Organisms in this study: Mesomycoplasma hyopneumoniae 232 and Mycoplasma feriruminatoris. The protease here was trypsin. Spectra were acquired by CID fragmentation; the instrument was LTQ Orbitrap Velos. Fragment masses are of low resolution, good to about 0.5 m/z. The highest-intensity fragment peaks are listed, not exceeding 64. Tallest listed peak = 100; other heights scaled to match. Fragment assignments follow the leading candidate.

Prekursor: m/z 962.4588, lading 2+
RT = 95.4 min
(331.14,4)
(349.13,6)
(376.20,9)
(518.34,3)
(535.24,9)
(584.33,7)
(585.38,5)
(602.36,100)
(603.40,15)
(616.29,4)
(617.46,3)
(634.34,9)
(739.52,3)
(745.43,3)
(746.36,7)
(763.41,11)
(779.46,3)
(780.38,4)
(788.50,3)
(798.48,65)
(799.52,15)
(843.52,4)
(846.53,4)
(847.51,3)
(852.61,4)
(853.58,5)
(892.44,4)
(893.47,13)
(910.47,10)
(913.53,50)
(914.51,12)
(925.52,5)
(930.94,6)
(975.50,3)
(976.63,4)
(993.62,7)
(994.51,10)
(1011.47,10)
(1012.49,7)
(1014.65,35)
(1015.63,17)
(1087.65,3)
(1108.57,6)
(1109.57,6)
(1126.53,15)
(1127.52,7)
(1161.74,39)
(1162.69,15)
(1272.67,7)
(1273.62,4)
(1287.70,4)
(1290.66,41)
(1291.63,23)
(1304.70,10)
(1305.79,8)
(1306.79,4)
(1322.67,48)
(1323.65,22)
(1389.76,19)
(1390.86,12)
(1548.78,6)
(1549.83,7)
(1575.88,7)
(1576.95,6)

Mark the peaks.
y3 = 376.20, y5 = 602.36, y7 = 798.48, y8 = 913.53, y9 = 1014.65, y10 = 1161.74, y11 = 1290.66, y12 = 1389.76, y13 = 1575.88, y13++ = 788.50, b3 = 349.13, b4 = 535.24, b5 = 634.34, b6 = 763.41, b7 = 910.47, b8 = 1011.47, b9 = 1126.53, b11 = 1322.67, b13 = 1548.78, y5-H2O = 584.33, y7-H2O = 780.38, y11-H2O = 1272.67, y13-H2O++ = 779.46, b3-H2O = 331.14, b4-NH3 = 518.34, b5-H2O = 616.29, b6-H2O = 745.43, b6-NH3 = 746.36, b7-H2O = 892.44, b7-NH3 = 893.47, b8-H2O = 993.62, b8-NH3 = 994.51, b9-H2O = 1108.57, b11-H2O = 1304.70, y5 isotope = 603.40, y7 isotope = 799.52, y8 isotope = 914.51, b8 isotope = 1012.49, y9 isotope = 1015.63, b9 isotope = 1127.52, y10 isotope = 1162.69, y11 isotope = 1291.63, b11-H2O isotope = 1305.79, b11 isotope = 1323.65, y12 isotope = 1390.86, b13 isotope = 1549.83, y13 isotope = 1576.95

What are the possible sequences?
1. NSFWVEFTDPVPETQK [firm]

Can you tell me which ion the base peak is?
At m/z 602.36 the ion is y5, which denotes the last 5 residues (PETQK), charge 1+.

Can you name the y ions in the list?
y3, y5, y7, y8, y9, y10, y11, y12 and y13.